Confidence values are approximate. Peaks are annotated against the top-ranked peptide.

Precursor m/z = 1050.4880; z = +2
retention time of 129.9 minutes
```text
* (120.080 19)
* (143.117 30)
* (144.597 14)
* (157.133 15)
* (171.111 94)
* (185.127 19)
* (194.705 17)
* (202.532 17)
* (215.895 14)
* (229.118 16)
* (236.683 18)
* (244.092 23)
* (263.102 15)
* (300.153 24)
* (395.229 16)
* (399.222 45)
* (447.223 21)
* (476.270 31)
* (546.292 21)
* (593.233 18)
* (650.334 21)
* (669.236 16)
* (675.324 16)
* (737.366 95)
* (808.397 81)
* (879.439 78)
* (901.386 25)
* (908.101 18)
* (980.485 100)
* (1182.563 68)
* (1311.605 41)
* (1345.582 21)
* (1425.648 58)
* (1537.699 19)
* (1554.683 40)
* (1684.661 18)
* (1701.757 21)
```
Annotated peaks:
476.270 → y4+
650.334 → y6+ +SS
737.366 → y7+ +S
808.397 → y8+ +A
879.439 → y9+ +A
980.485 → y10+ +T
1182.563 → y12+ +MA
1311.605 → y13+ +E
1425.648 → y14+ +N
1554.683 → y15+ +E
1701.757 → y16+ +F
171.111 → b2+ +VA
399.222 → b4+ +LD
546.292 → b5+ +F
901.386 → b8-NH3+
143.117 → a2+
157.133 → int(AL-CO)
185.127 → int(AL)
229.118 → int(LD)
244.092 → int(EN)
263.102 → int(DF)
300.153 → int(ALD)
447.223 → int(ALDF)
120.080 → imm(F)
Potential peptides:
  VALDFENEMATAASSSSLEK (prob. 99%)
Modified residues: none | Formula: C88H142N22O35S | Monoisotopic mass: 2098.9729 Da | Error: -5.4 ppm | Explained intensity: 82% | Bonds covered: 12 of 19

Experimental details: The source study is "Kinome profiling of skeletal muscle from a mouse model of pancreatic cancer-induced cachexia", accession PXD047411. Source species: Mus musculus. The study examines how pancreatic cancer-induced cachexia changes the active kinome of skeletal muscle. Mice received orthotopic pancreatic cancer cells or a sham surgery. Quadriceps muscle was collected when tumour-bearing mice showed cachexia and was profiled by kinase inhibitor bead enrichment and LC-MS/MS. Sample conditions: strain: C57BL/6J; material: quadriceps muscle; extract: multiplexed kinase inhibitor bead enrichment. Proteolytic enzyme: trypsin. Instrument used: Q Exactive HF. Fragmentation used: HCD.